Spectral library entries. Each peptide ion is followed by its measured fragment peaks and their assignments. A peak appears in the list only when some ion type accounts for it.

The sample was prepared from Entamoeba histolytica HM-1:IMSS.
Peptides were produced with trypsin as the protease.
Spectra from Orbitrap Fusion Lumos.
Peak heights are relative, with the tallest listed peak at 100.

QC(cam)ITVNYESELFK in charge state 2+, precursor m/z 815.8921
173.128,"20" internal-TV-28
187.144,"8" internal-IT-28
197.128,"13" internal-IT-18
201.123,"30" internal-TV
215.139,"18" internal-IT
217.082,"8" internal-ES
261.102,"16" a2
271.086,"35" b2-18
272.070,"82" b2-17
276.171,"6" y2-18
278.113,"11" internal-NY
289.096,"73" b2
294.181,"46" y2
315.167,"9" internal-TVN
330.166,"11" internal-SEL
384.170,"15" b3-18
385.153,"26" b3-17
402.181,"16" b3
407.156,"10" internal-NYE
407.265,"26" y3
485.218,"16" b4-18
486.201,"41" b4-17
536.308,"15" y4
584.285,"11" b5-18
623.339,"38" y5
698.328,"14" b6-18
752.382,"27" y6
806.886,"41" parent-18^2
807.388,"48" parent-18^2 iso1
861.393,"8" b7-18
915.445,"34" y7
990.431,"10" b8-18
1012.462,"14" y8-17
1029.487,"100" y8
1128.554,"50" y9
1206.506,"26" b10-18
1212.584,"7" y10-17
1229.604,"85" y10
1319.592,"14" b11-18
1342.688,"36" y11
Reliability: 0.99

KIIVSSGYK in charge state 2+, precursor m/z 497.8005
129.102,"100" y1-18
130.086,"11" y1-17
136.076,"15" imm Y
147.113,"20" y1
159.113,"2" internal-VS-28
185.165,"4" internal-IV-28
187.108,"2" internal-VS
199.181,"3" internal-II-28
213.160,"2" internal-IV
214.192,"4" a2
224.176,"4" b2-18
225.160,"6" b2-17
227.175,"3" internal-II
242.186,"5" b2
310.176,"5" y2
327.277,"2" a3
338.244,"2" b3-17
355.270,"3" b3
367.198,"6" y3
454.230,"8" y4
489.285,"5" parent-17^2
541.261,"21" y5
622.321,"2" y6-18
640.330,"25" y6
753.413,"64" y7
848.487,"2" b8
866.496,"26" y8
Reliability: 0.99